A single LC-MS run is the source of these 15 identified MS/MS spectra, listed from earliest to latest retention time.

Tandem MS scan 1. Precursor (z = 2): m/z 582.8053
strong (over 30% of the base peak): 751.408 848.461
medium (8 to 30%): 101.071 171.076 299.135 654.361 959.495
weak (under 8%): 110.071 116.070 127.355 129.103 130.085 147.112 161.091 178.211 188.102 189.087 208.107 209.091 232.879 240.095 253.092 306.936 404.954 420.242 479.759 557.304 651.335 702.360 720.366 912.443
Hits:
- STQPPPHSSVK | 99%
Molecular formula: C50H81N15O17 | Stretches of unproven order: S1-T2, S8-V10
Identified fragments: 147.112 (y1) | 420.242 (y4) | 557.304 (y5) | 654.361 (y6) | 751.408 (y7) | 848.461 (y8) | 189.087 (b2) | 129.103 (y1-H2O) | 130.085 (y1-NH3) | 959.495 (y9-NH3) | 479.759 (y9-H2O++) | 171.076 (b2-H2O) | 299.135 (b3-H2O) | 161.091 (a2) | 101.071 (immonium Q) | 110.071 (immonium H)

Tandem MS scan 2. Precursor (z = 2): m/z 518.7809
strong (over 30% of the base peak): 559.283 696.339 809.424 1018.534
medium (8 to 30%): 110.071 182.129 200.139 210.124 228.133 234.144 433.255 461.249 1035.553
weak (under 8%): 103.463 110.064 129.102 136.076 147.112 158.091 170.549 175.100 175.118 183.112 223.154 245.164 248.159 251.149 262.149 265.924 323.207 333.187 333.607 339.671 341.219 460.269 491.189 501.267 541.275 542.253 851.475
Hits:
- QVLHPEASR | 99%
Molecular formula: C44H73N15O14 | Stretches of unproven order: Q1-V2, P5-E6
Identified fragments: 175.118 (y1) | 262.149 (y2) | 333.187 (y3) | 559.283 (y5) | 696.339 (y6) | 809.424 (y7) | 228.133 (b2) | 341.219 (b3) | 158.091 (y1-NH3) | 541.275 (y5-H2O) | 542.253 (y5-NH3) | 339.671 (y6-H2O++) | 210.124 (b2-H2O) | 323.207 (b3-H2O) | 460.269 (b4-H2O) | 461.249 (b4-NH3) | 200.139 (a2) | 223.154 (internal LH-CO) | 251.149 (internal LH) | 110.071 (immonium H)

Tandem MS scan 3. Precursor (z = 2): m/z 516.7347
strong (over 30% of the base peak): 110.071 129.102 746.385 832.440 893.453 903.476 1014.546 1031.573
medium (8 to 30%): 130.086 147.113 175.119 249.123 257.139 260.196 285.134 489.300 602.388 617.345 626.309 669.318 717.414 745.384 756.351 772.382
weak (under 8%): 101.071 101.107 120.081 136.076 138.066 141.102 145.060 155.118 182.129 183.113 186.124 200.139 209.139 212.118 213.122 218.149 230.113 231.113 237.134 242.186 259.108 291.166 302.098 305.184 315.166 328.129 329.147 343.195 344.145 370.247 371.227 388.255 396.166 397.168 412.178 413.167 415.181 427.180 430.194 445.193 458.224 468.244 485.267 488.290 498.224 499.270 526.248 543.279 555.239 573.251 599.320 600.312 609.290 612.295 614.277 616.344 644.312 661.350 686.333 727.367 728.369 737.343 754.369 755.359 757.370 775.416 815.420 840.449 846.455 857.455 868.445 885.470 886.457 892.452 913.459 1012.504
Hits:
- EFSGGSYSAK | 90%
Molecular formula: C45H65N11O17 | Stretches of unproven order: E1-F2, G5-S6
Identified fragments: 147.113 (y1) | 218.149 (y2) | 305.184 (y3) | 468.244 (y4) | 612.295 (y6) | 669.318 (y7) | 756.351 (y8) | 129.102 (y1-H2O) | 130.086 (y1-NH3) | 200.139 (y2-H2O) | 259.108 (b2-H2O) | 249.123 (a2) | 101.107 (immonium K) | 120.081 (immonium F) | 136.076 (immonium Y)

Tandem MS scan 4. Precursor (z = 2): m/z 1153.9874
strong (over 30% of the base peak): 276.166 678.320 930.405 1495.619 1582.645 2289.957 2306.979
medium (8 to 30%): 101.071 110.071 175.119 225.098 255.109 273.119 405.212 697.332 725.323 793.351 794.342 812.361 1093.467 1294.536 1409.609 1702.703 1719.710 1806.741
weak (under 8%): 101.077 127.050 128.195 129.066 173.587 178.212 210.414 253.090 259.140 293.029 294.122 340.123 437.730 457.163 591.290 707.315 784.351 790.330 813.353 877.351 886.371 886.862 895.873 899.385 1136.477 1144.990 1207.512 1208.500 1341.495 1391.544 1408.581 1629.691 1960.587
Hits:
- GSQIDSHSSNSNYHDSWETR | 99%
Molecular formula: C94H135N31O38 | Stretches of unproven order: G1-Q3, I4-D5
Identified fragments: 175.119 (y1) | 276.166 (y2) | 405.212 (y3) | 591.290 (y4) | 678.320 (y5) | 793.351 (y6) | 930.405 (y7) | 1093.467 (y8) | 1207.512 (y9) | 1294.536 (y10) | 1408.581 (y11) | 1495.619 (y12) | 1582.645 (y13) | 1719.710 (y14) | 1806.741 (y15) | 273.119 (b3) | 725.323 (b7) | 812.361 (b8) | 899.385 (b9) | 259.140 (y2-NH3) | 1391.544 (y11-NH3) | 127.050 (b2-H2O) | 255.109 (b3-H2O) | 707.315 (b7-H2O) | 794.342 (b8-H2O) | 1144.990 (prec-H2O++) | 225.098 (internal SH) | 340.123 (internal DSH) | 101.071 (immonium Q) | 110.071 (immonium H)

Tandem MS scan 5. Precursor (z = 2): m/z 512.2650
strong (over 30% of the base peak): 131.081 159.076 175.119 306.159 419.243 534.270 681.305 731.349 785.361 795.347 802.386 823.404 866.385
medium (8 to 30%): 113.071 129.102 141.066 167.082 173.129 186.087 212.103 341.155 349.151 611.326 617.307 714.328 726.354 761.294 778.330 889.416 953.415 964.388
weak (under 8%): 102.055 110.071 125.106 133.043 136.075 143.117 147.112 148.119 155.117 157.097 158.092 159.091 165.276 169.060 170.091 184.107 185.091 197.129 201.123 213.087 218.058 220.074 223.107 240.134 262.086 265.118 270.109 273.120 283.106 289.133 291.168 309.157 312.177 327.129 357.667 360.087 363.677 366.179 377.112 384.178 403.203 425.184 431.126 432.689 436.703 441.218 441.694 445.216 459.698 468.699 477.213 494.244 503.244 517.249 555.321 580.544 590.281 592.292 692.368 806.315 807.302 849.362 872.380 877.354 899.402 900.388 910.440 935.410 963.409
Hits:
- LSPDGLEHR | 99%
Molecular formula: C43H70N14O15 | Stretches of unproven order: G5-L6
Identified fragments: 175.119 (y1) | 312.177 (y2) | 441.218 (y3) | 611.326 (y5) | 726.354 (y6) | 363.677 (y6++) | 823.404 (y7) | 910.440 (y8) | 201.123 (b2) | 158.092 (y1-NH3) | 403.203 (y7-H2O++) | 173.129 (a2) | 102.055 (immonium E) | 110.071 (immonium H)

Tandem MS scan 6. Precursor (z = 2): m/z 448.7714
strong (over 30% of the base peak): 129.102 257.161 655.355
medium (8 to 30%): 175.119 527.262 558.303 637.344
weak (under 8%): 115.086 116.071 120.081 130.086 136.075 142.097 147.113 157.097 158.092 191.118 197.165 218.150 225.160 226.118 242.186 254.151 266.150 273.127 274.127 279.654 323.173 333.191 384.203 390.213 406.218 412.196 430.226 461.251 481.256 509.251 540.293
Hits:
- LKPPAGWK | 99%
Molecular formula: C44H69N11O9 | Stretches of unproven order: L1-K2
Identified fragments: 147.113 (y1) | 333.191 (y2) | 390.213 (y3) | 461.251 (y4) | 558.303 (y5) | 279.654 (y5++) | 655.355 (y6) | 242.186 (b2) | 129.102 (y1-H2O) | 130.086 (y1-NH3) | 225.160 (b2-NH3) | 226.118 (internal PAG) | 266.150 (internal PPA) | 323.173 (internal PPAG) | 412.196 (internal PAGW) | 509.251 (internal PPAGW)

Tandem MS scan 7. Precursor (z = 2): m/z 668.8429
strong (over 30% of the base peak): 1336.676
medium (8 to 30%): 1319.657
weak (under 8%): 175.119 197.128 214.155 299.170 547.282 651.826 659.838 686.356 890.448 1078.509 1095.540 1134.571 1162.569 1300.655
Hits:
- QIGMGFRPSSTR | 90%
Molecular formula: C56H93N19O17S | Stretches of unproven order: Q1-I2, M4-R7, P8-T11
Identified fragments: 175.119 (y1) | 547.282 (y5) | 1095.540 (y10) | 299.170 (b3) | 1162.569 (b11) | 686.356 (y6-NH3) | 890.448 (y8-NH3) | 1078.509 (y10-NH3) | 214.155 (a2) | 1134.571 (a11) | 659.838 (prec-H2O++) | 1336.676 (prec)

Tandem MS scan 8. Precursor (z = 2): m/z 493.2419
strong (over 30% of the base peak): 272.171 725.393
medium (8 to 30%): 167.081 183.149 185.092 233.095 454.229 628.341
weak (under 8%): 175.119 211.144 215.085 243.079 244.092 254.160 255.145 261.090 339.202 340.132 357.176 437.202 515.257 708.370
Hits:
- EMPLQDPR | 99%
Molecular formula: C41H68N12O14S | Stretches of unproven order: E1-M2, Q5-D6
Identified fragments: 175.119 (y1) | 272.171 (y2) | 515.257 (y4) | 628.341 (y5) | 725.393 (y6) | 261.090 (b2) | 254.160 (y2-H2O) | 255.145 (y2-NH3) | 708.370 (y6-NH3) | 243.079 (b2-H2O) | 340.132 (b3-H2O) | 233.095 (a2) | 183.149 (internal PL-CO) | 211.144 (internal PL) | 244.092 (internal QD) | 339.202 (internal PLQ) | 357.176 (internal LQD) | 454.229 (internal PLQD)

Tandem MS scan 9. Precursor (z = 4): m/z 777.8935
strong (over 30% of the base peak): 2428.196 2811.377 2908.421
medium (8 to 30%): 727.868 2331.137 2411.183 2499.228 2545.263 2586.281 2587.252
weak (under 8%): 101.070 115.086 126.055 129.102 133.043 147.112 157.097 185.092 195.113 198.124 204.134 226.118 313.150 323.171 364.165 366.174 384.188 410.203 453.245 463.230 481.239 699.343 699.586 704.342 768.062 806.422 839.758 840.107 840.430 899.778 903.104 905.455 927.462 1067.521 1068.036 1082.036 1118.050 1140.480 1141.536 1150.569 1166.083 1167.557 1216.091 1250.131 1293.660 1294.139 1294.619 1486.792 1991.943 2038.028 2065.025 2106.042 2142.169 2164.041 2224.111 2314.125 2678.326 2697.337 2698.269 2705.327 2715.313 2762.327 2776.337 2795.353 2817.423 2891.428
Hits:
- LSPPQSAPPAGPPPRPRPPAPYIC[+57.0215]NEC[+57.0215]GK | 90%
Molecular formula: C137H214N40O39S2 | Stretches of unproven order: L1-S2, P9-A10, P12-A20, P21-E26
Identified fragments: 147.112 (y1) | 204.134 (y2) | 364.165 (y3) | 1140.480 (y9) | 2106.042 (y18) | 1082.036 (y19++) | 2331.137 (y21) | 1166.083 (y21++) | 2428.196 (y22) | 2499.228 (y23) | 1250.131 (y23++) | 2586.281 (y24) | 1293.660 (y24++) | 905.455 (y25+++) | 2811.377 (y26) | 2908.421 (y27) | 727.868 (y27++++) | 129.102 (y1-H2O) | 1991.943 (y17-NH3) | 2314.125 (y21-NH3) | 2411.183 (y22-NH3) | 2697.337 (y25-NH3) | 2891.428 (y27-NH3) | 157.097 (internal SP-CO) | 185.092 (internal SP) | 195.113 (internal PP) | 198.124 (internal PQ-CO) | 226.118 (internal PQ) | 313.150 (internal PQS) | 323.171 (internal PPQ) | 384.188 (internal PQSA) | 410.203 (internal SPPQ) | 481.239 (internal PPQSA) | 101.070 (immonium Q) | 133.043 (immonium C(cam))

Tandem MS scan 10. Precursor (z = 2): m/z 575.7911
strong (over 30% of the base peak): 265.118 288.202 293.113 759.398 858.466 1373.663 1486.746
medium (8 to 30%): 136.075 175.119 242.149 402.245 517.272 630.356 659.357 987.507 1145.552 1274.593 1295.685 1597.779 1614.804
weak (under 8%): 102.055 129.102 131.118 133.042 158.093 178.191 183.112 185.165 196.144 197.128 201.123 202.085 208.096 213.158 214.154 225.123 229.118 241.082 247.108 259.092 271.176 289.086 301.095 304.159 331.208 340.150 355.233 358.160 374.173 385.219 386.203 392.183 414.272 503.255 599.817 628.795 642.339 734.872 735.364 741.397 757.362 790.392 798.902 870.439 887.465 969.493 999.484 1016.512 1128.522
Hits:
- YEVELDAGVR | 99%
Molecular formula: C50H79N13O18 | Stretches of unproven order: G8-V9
Identified fragments: 175.119 (y1) | 331.208 (y3) | 402.245 (y4) | 517.272 (y5) | 630.356 (y6) | 759.398 (y7) | 858.466 (y8) | 987.507 (y9) | 293.113 (b2) | 392.183 (b3) | 158.093 (y1-NH3) | 385.219 (y4-NH3) | 969.493 (y9-H2O) | 374.173 (b3-H2O) | 265.118 (a2) | 201.123 (internal EV-CO) | 229.118 (internal EV) | 340.150 (internal EVE-H2O) | 358.160 (internal EVE) | 102.055 (immonium E) | 136.075 (immonium Y)

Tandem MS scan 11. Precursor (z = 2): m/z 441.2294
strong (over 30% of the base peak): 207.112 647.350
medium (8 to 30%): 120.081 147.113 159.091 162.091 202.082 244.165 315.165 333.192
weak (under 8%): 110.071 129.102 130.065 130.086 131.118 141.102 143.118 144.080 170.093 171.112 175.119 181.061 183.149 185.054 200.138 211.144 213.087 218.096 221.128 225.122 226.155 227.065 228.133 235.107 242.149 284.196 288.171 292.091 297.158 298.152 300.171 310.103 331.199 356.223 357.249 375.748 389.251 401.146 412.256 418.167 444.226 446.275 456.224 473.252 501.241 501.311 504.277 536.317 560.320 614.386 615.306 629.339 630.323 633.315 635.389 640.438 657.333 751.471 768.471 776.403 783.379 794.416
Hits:
- SFSNLWK | 99%
Molecular formula: C42H60N10O11 | Stretches of unproven order: none
Identified fragments: 147.113 (y1) | 333.192 (y2) | 446.275 (y3) | 560.320 (y4) | 647.350 (y5) | 794.416 (y6) | 235.107 (b2) | 129.102 (y1-H2O) | 130.086 (y1-NH3) | 629.339 (y5-H2O) | 630.323 (y5-NH3) | 776.403 (y6-H2O) | 207.112 (a2) | 200.138 (internal NL-CO) | 202.082 (internal SN) | 228.133 (internal NL) | 297.158 (internal SNL-H2O) | 300.171 (internal LW) | 315.165 (internal SNL) | 120.081 (immonium F) | 159.091 (immonium W)

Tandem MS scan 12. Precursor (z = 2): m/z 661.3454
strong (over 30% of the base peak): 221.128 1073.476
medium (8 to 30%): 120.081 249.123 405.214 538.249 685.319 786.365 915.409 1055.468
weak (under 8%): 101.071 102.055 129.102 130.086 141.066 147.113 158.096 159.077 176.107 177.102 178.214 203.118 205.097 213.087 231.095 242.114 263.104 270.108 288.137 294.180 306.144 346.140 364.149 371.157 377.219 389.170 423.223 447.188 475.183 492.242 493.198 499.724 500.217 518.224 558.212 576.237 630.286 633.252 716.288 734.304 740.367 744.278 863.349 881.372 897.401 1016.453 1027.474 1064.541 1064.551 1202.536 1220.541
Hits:
- TGVPDGIM[+15.9949]QFIK | 90%
Molecular formula: C59H96N14O18S | Stretches of unproven order: T1-G2, P4-Q9, F10-I11
Identified fragments: 147.113 (y1) | 1064.541 (y9) | 159.077 (b2) | 915.409 (b9) | 129.102 (y1-H2O) | 130.086 (y1-NH3) | 141.066 (b2-H2O) | 897.401 (b9-H2O) | 101.071 (immonium Q) | 120.081 (immonium F)

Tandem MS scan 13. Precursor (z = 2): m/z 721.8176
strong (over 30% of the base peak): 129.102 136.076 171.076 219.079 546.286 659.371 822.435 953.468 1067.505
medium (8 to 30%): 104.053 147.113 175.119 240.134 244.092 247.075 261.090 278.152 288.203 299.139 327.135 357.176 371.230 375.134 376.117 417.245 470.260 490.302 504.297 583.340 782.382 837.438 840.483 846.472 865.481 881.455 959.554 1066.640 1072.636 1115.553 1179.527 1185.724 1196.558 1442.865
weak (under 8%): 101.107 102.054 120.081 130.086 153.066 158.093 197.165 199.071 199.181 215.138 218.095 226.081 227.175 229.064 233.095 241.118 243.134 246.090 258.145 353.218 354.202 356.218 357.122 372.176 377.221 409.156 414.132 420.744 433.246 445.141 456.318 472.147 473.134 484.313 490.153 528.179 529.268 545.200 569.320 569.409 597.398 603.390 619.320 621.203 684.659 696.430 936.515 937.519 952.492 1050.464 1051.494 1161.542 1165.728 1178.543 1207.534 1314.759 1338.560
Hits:
- DMENMYIEELR | 99%
Molecular formula: C60H95N15O22S2 | Stretches of unproven order: D1-M2
Identified fragments: 175.119 (y1) | 288.203 (y2) | 417.245 (y3) | 546.286 (y4) | 659.371 (y5) | 822.435 (y6) | 953.468 (y7) | 1196.558 (y9) | 247.075 (b2) | 376.117 (b3) | 621.203 (b5) | 158.093 (y1-NH3) | 1178.543 (y9-H2O) | 1179.527 (y9-NH3) | 229.064 (b2-H2O) | 472.147 (b4-H2O) | 473.134 (b4-NH3) | 219.079 (a2) | 215.138 (internal IE-CO) | 218.095 (internal NM-CO) | 226.081 (internal EN-H2O) | 233.095 (internal ME-CO) | 243.134 (internal IE) | 244.092 (internal EN) | 246.090 (internal NM) | 261.090 (internal ME) | 357.122 (internal MEN-H2O) | 372.176 (internal IEE) | 375.134 (internal MEN) | 409.156 (internal NMY) | 102.054 (immonium E) | 104.053 (immonium M) | 136.076 (immonium Y)

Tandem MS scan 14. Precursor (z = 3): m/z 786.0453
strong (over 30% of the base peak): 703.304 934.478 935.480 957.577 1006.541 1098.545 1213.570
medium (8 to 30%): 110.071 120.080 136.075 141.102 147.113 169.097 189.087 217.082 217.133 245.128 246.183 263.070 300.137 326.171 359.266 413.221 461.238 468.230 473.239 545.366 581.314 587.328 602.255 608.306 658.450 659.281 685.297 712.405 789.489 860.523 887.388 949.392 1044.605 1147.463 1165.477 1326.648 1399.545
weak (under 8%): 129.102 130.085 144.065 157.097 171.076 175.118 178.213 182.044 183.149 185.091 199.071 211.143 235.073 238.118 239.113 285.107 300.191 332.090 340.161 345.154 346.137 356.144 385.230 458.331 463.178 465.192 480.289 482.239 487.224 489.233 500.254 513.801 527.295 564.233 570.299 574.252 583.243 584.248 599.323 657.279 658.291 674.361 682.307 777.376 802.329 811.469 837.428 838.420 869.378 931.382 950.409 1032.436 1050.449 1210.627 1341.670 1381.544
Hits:
- DTFTHTPSYDM[+15.9949]SPAMLSVLVK | 99%
Molecular formula: C104H162N24O34S2 | Stretches of unproven order: D1-T2, F3-T4, P7-S8
Identified fragments: 147.113 (y1) | 246.183 (y2) | 359.266 (y3) | 458.331 (y4) | 545.366 (y5) | 658.450 (y6) | 789.489 (y7) | 860.523 (y8) | 957.577 (y9) | 1044.605 (y10) | 217.082 (b2) | 465.192 (b4) | 602.255 (b5) | 703.304 (b6) | 887.388 (b8) | 1050.449 (b9) | 1165.477 (b10) | 583.243 (b10++) | 1399.545 (b12) | 129.102 (y1-H2O) | 130.085 (y1-NH3) | 513.801 (y10-H2O++) | 587.328 (y11-H2O++) | 199.071 (b2-H2O) | 346.137 (b3-H2O) | 584.248 (b5-H2O) | 685.297 (b6-H2O) | 869.378 (b8-H2O) | 1032.436 (b9-H2O) | 1147.463 (b10-H2O) | 1381.544 (b12-H2O) | 189.087 (a2) | 141.102 (internal PA-CO) | 157.097 (internal PS-CO) | 169.097 (internal PA) | 185.091 (internal PS) | 235.073 (internal M[+15.9949]S) | 239.113 (internal TH) | 263.070 (internal DM[+15.9949]) | 300.137 (internal PAM) | 300.191 (internal LSV) | 340.161 (internal THT) | 413.221 (internal PAML) | 463.178 (internal PSYD) | 500.254 (internal PAMLS) | 599.323 (internal PAMLSV) | 110.071 (immonium H) | 120.080 (immonium F) | 136.075 (immonium Y)

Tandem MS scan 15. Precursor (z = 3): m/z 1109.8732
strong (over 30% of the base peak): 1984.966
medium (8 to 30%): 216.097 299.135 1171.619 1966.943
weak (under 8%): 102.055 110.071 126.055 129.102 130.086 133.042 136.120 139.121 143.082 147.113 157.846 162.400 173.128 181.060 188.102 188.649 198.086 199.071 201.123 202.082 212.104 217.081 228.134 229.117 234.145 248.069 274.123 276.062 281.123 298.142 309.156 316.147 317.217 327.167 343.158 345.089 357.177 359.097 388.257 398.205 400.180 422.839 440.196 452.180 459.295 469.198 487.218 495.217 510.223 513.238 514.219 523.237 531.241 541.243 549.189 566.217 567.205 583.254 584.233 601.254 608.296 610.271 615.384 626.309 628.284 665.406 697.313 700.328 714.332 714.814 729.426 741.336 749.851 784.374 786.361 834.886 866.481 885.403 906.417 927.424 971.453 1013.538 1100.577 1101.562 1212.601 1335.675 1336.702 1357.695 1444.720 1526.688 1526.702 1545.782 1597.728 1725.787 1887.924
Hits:
- NTTVDLNSGNIDVPPNMTSWASFHNGVAAGLK | 99%
Molecular formula: C144H223N41O48S | Stretches of unproven order: N1-T2, T3-D5, L6-V13, P15-M17, G26-V27, G30-L31
Identified fragments: 147.113 (y1) | 317.217 (y3) | 388.257 (y4) | 459.295 (y5) | 615.384 (y7) | 729.426 (y8) | 866.481 (y9) | 1013.538 (y10) | 1100.577 (y11) | 1171.619 (y12) | 1357.695 (y13) | 1444.720 (y14) | 1545.782 (y15) | 1887.924 (y18) | 1984.966 (y19) | 216.097 (b2) | 531.241 (b5) | 129.102 (y1-H2O) | 130.086 (y1-NH3) | 1966.943 (y19-H2O) | 198.086 (b2-H2O) | 199.071 (b2-NH3) | 299.135 (b3-H2O) | 398.205 (b4-H2O) | 513.238 (b5-H2O) | 514.219 (b5-NH3) | 626.309 (b6-H2O) | 741.336 (b7-NH3) | 885.403 (b9-NH3) | 188.102 (a2) | 143.082 (internal AA) | 173.128 (internal TV-CO) | 201.123 (internal TV) | 202.082 (internal NS) | 212.104 (internal PN) | 228.134 (internal LN) | 229.117 (internal DL) | 309.156 (internal PPN) | 316.147 (internal TVD) | 343.158 (internal DLN) | 400.180 (internal GNID) | 440.196 (internal PPNM) | 541.243 (internal PPNMT) | 110.071 (immonium H)

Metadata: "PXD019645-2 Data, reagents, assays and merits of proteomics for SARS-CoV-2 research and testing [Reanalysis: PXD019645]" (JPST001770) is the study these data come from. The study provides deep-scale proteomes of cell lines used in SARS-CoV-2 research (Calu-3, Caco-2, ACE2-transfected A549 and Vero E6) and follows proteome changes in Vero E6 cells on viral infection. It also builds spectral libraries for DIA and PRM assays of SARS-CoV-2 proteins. enzyme=trypsin. MS instrument: Orbitrap Fusion Lumos.